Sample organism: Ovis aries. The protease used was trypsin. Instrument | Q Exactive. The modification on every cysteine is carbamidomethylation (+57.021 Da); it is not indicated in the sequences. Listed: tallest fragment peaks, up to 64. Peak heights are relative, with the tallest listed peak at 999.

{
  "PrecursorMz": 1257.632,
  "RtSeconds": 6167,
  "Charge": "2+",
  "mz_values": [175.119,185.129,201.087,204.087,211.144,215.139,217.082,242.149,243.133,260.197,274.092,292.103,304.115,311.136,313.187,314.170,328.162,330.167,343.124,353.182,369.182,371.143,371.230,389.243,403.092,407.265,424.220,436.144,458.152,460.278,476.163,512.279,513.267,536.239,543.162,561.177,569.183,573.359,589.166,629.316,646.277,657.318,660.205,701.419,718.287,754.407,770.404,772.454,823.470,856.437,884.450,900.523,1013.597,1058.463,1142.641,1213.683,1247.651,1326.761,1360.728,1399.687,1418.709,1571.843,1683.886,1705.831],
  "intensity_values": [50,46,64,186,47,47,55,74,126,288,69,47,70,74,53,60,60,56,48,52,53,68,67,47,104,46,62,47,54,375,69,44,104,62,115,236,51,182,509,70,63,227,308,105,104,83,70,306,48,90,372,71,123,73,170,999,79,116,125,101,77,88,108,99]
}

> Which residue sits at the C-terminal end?
Lysine, symbol K.

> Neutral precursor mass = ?
Take the m/z, subtract 1.00728, multiply what remains by 2, and you get 2513.249 Da.

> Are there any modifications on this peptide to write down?
No, there is none to report.

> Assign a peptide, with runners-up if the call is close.
LEGDSTDLNDQIAELQAQIAELK (0.99)

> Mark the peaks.
260.197 y2 +LK; 389.243 y3 +E; 460.278 y4 +A; 573.359 y5 +I; 701.419 y6 +Q; 772.454 y7 +A; 900.523 y8 +Q; 1013.597 y9 +L; 1142.641 y10 +E; 1213.683 y11 +A; 1326.761 y12 +I; 1683.886 y15 +NDQ; 243.133 b2 +LE; 718.287 b7; 371.230 y3-18; 215.139 a2; 185.129 int. IA; 201.087 int. AE; 217.082 int. TD; 242.149 int. QI; 304.115 int. DST; 313.187 int. QIA; 314.170 int. IAE; 328.162 int. QAQ; 330.167 int. TDL

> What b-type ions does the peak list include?
b2 and b7.